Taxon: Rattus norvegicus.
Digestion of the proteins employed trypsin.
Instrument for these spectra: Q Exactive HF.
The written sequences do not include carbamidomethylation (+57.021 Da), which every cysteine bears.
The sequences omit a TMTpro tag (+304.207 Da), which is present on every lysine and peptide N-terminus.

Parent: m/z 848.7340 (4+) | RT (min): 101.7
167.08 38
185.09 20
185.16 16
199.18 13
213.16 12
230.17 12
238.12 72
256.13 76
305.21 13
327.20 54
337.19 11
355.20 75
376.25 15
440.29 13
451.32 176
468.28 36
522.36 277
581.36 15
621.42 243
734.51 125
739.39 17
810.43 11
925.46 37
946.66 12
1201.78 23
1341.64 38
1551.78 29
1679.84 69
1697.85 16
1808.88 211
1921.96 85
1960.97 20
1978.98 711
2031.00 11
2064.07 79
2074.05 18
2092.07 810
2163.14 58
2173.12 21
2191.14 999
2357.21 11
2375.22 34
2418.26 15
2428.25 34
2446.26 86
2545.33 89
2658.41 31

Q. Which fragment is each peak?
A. y1 +K = 451.32; y2 +A = 522.36; y3 +V = 621.42; y4 +I = 734.51; y6 +VL = 946.66; y9 +PSA = 1201.78; b1 +A = 376.25; b4 +FSE = 739.39; b5 +A = 810.43; b6 +D = 925.46; b9 +MER = 1341.64; b11 +PL = 1551.78; b12 +Q = 1679.84; b13 +E = 1808.88; b14 +L = 1921.96; b15 +G = 1978.98; b16 +L = 2092.07; b17 +V = 2191.14; b19 +PS = 2375.22; b20 +A = 2446.26; b21 +V = 2545.33; b22 +L = 2658.41; b15-H2O = 1960.97; b16-H2O = 2074.05; b17-H2O = 2173.12; b19-H2O = 2357.21; b20-H2O = 2428.25; a16 = 2064.07; a17 = 2163.14; a20 = 2418.26; internal-PS-H2O = 167.08; internal-PS = 185.09; internal-LV-CO = 185.16; internal-LV = 213.16; internal-PSA-H2O = 238.12; internal-PSA = 256.13; internal-VPSA = 355.20; internal-PSAVL = 468.28; internal-PSAVLI = 581.36; intact tag = 305.21

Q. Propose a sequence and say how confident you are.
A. {"AFSEADMERPLQELGLVPSAVLIVAK": "99%"}

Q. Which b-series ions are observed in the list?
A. b1, b4, b5, b6, b9, b11, b12, b13, b14, b15, b16, b17, b19, b20, b21 and b22.

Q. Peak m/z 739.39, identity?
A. The peak at m/z 739.39 is b4: the first 4 residues (AFSE), charge 1+.

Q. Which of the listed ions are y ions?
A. y1, y2, y3, y4, y6 and y9.